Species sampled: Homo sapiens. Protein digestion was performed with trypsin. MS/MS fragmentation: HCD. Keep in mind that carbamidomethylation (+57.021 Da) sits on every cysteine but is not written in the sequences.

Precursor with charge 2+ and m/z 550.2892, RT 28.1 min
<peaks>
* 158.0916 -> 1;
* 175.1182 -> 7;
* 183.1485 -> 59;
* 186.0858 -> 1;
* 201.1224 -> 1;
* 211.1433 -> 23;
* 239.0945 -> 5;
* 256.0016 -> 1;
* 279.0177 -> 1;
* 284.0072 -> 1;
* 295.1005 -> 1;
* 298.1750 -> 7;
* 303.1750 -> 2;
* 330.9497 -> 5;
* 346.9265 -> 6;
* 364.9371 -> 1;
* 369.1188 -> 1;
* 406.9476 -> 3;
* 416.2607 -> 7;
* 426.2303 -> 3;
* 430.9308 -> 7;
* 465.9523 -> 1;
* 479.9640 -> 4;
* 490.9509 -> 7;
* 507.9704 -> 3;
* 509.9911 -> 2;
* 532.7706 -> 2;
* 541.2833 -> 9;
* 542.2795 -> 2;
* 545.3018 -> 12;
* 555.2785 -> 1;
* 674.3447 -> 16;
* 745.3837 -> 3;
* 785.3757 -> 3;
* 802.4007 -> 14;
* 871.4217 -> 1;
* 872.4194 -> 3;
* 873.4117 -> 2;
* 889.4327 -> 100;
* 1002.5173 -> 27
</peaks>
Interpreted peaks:
y1	175.1182
y2	303.1750
y3	416.2607
y4	545.3018
y5	674.3447
y6	802.4007
y7	889.4327
y8	1002.5173
b2	211.1433
b3	298.1750
b4	426.2303
b5	555.2785
y1-NH3	158.0916
y6-NH3	785.3757
y7-H2O	871.4217
a2	183.1485
precursor-H2O++	541.2833
internal LS	201.1224
Candidates:
- PLSQEELQR [99%]
Modified residues: none
Chemical formula: C46H78N14O17
Error: -2.8 ppm
Intensity explained: 82%
Bond coverage: 8 of 8
Species: Homo sapiens